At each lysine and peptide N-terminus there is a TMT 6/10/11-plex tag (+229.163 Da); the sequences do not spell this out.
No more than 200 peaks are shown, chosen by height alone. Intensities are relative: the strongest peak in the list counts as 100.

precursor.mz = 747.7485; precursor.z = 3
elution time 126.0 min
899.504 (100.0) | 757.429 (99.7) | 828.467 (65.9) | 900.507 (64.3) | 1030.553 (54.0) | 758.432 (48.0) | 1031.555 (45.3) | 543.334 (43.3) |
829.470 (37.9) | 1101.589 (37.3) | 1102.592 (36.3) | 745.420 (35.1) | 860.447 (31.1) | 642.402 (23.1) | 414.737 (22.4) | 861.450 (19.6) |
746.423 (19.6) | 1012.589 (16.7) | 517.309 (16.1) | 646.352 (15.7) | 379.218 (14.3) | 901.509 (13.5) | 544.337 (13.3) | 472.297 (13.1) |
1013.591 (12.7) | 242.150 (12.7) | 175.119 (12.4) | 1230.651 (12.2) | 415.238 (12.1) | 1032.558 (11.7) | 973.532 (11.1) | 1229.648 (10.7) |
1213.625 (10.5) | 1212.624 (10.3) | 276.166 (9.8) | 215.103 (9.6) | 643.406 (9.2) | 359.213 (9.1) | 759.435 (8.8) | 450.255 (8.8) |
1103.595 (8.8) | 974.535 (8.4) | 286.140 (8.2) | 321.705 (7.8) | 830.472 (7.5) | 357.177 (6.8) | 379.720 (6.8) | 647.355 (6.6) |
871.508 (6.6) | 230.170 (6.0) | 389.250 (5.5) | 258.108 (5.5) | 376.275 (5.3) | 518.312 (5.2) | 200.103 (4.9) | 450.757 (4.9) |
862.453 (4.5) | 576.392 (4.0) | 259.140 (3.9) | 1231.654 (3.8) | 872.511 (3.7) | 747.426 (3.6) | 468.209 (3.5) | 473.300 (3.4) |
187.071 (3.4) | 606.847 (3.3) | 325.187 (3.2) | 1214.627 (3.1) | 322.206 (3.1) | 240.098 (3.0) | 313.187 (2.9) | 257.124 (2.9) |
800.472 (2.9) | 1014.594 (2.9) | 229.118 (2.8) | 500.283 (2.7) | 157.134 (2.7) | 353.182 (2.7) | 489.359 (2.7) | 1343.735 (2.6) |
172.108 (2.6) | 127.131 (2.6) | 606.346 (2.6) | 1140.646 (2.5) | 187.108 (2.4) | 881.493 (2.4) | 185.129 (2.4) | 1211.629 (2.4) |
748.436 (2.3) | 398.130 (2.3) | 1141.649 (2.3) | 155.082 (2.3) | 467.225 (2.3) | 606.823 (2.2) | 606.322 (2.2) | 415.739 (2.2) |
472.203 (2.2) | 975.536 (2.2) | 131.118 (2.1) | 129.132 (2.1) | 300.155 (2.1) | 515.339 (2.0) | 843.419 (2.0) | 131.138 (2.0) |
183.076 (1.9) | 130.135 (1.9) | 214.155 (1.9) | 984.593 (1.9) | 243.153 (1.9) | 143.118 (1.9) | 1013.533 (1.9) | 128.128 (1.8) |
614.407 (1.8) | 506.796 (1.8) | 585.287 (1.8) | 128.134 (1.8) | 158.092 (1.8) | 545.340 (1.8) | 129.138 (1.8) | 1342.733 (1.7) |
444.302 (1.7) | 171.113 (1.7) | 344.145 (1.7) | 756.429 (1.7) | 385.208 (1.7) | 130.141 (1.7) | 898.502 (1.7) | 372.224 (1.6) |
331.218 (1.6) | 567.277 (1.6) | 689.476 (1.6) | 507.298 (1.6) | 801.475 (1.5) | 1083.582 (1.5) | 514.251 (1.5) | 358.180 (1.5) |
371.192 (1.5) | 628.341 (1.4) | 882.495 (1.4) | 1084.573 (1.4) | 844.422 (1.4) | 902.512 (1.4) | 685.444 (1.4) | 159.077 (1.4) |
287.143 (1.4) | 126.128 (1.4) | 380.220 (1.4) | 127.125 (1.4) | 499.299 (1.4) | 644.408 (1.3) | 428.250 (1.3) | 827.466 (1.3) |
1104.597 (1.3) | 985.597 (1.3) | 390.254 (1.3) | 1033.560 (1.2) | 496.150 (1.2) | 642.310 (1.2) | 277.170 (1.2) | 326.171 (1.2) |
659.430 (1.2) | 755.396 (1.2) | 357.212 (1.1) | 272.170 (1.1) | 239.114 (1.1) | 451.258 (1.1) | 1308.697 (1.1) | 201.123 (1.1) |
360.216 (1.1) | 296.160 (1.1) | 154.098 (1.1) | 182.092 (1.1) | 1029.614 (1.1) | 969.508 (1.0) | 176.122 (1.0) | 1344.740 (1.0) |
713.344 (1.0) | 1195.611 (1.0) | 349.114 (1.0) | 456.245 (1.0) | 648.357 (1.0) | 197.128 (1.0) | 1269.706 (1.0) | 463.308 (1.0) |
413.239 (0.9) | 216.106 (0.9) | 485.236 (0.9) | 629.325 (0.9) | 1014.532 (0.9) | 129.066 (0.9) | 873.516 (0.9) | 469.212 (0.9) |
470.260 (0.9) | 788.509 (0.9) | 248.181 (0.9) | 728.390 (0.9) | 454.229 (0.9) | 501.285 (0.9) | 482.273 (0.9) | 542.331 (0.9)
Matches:
1. ELAVDAALQAGLDVEQITR [0.99]
PTMs: only the fixed ones | Calculated monoisotopic mass: 2240.2215 Da | Cleavages seen: 18 of 18 | Protein's organism: Drosophila melanogaster | Precursor neutral mass: 2240.224 Da
Fragment annotation: b7 899.504 | b5 757.429 | b6 828.467 | b7 13C 900.507 | y9 1030.553 | b5 13C 758.432 | y9 13C 1031.555 | b3 543.334 | b6 13C 829.470 | y10 1101.589 | y10 13C 1102.592 | y6 745.420 | y7 860.447 | b4 642.402 | y7 13C 861.450 | y6 13C 746.423 | b8 1012.589 | y4 517.309 | y5 646.352 | b7 13C2 901.509 | b3 13C 544.337 | b2 472.297 | b8 13C 1013.591 | LQ internal 242.150 | y1 175.119 | y11 13C 1230.651 | y9 13C2 1032.558 | y8 973.532 | y11 1229.648 | y11-NH3 13C 1213.625 | y11-NH3 1212.624 | y2 276.166 | VD internal 215.103 | b4 13C 643.406 | b1 359.213 | b5 13C2 759.435 | y10 13C2 1103.595 | y8 13C 974.535 | AVD internal 286.140 | b6 13C2 830.472 | VEQ internal 357.177 | y5 13C 647.355 | a7 871.508 | intact tag 230.170 | y3 389.250 | EQ internal 258.108 | y4 13C 518.312 | QA internal 200.103 | y7 13C2 862.453 | y2-NH3 259.140 | y11 13C2 1231.654 | a7 13C 872.511 | y6 13C2 747.426 | b2 13C 473.300 | DA internal 187.071 | y11-NH3 13C2 1214.627 | EQ-H2O internal 240.098 | ALQ internal 313.187 | QAG internal 257.124 | a6 800.472 | b8 13C2 1014.594 | LD internal 229.118 | y4-NH3 500.283 | LA-CO internal 157.134 | EQI-H2O internal 353.182 | y12 13C 1343.735 | QA-CO internal 172.108 | reporter ion 127.131 | b9 1140.646 | VD-CO internal 187.108 | b7-H2O 881.493 | LA internal 185.129 | y11-H2O 1211.629 | y6 13C3 748.436 | b9 13C 1141.649 | y11-H2O²⁺ 13C 606.823 | y11-H2O²⁺ 606.322 | DVEQ internal 472.203 | y8 13C2 975.536 | reporter ion 129.132 | a3 515.339 | y7-NH3 843.419 | reporter ion 131.138 | reporter ion 130.135 | LQ-CO internal 214.155 | a8 984.593 | LQ internal 13C 243.153 | AV-CO internal 143.118 | y9-NH3 1013.533 | reporter ion 128.128 | a4 614.407 | reporter ion 128.134 | y1-NH3 158.092 | b3 13C2 545.340 | reporter ion 129.138 | y12 1342.733 | a2 444.302 | AV internal 171.113 | DVE internal 344.145 | GLDV internal 385.208 | reporter ion 130.141 | y3-NH3 372.224 | a1 331.218 | a6 13C 801.475 | y10-H2O 1083.582 | VEQ internal 13C 358.180 | EQI internal 371.192 | y5-H2O 628.341 | b7-H2O 13C 882.495 | y7-NH3 13C 844.422 | b7 13C3 902.512 | DA-CO internal 159.077 | AVD internal 13C 287.143 | reporter ion 126.128 | reporter ion 127.125 | y4-H2O 499.299 | b4 13C2 644.408 | y10 13C3 1104.597 | a8 13C 985.597 | y3 13C 390.254 | y9 13C3 1033.560 | y2 13C 277.170 | LD-CO internal 201.123 | b1 13C 360.216 | y1 13C 176.122 | y12 13C2 1344.740 | y5 13C2 648.357 | VD internal 13C 216.106 | y5-NH3 629.325 | y9-NH3 13C 1014.532 | AG internal 129.066 | a7 13C2 873.516 | VEQI internal 470.260 | y6-NH3 728.390 | y4-NH3 13C 501.285

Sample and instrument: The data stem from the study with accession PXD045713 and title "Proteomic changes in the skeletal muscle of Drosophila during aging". The specimen is from Drosophila melanogaster. Experimental condition: run type: fraction series; strain: w1118; material: thorax (skeletal muscle), male; mixed conditions: age 1 week and 8 weeks; fraction: 14. Digest: trypsin. Measured on Orbitrap Fusion (HCD).